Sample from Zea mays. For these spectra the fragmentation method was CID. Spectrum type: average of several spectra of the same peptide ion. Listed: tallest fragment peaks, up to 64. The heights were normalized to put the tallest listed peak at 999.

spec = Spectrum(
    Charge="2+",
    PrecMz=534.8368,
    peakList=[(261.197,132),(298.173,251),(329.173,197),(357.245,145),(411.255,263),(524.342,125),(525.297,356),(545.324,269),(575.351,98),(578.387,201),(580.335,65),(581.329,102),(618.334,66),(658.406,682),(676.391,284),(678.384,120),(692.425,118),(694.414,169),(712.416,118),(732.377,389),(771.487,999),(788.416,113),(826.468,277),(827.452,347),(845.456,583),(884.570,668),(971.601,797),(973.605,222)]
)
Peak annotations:
- 357.245: y3
- 545.324: y5
- 658.406: y6
- 771.487: y7
- 884.570: y8
- 971.601: y9
- 298.173: b3
- 411.255: b4
- 524.342: b5
- 712.416: b7
Proposed peptide: PSLLLSTLPK, probability 99%
Formula: C50H89N11O14
Monoisotopic mass: 1067.6590 Da
Stretches of unproven order: S6-T7, L8-K10